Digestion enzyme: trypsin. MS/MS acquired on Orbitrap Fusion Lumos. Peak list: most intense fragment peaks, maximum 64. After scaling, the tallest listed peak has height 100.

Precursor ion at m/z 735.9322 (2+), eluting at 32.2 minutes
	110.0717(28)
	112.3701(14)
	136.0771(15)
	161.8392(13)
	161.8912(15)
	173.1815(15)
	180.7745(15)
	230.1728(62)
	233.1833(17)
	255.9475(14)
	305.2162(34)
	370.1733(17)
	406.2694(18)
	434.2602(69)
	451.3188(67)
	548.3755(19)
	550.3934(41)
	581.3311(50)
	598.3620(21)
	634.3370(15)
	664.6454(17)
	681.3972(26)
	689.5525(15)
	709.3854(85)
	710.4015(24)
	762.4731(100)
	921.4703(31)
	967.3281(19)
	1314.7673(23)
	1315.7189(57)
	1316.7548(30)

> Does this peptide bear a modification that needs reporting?
The answer is yes: a TMTpro tag on the N-terminus and a TMTpro tag on K7.

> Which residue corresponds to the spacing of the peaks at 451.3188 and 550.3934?
Observed difference: 99.0746. Matching residue: valine (V). Residue mass: 99.0684.

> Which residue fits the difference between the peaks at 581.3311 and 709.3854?
Delta = 128.0543; match: glutamine (Q) (residue mass 128.0586).

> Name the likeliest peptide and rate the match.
{"(tmtpro)-EFQPDVK(tmtpro)": "confident, 98%"}

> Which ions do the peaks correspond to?
tag ion: 305.2162
a1: 406.2694
b1: 434.2602
y1: 451.3188
y2: 550.3934
b2: 581.3311
a3: 681.3972
b3: 709.3854
y4: 762.4731
b5: 921.4703

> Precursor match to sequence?
Calculated m/z: 735.9260; error: +8.4 ppm.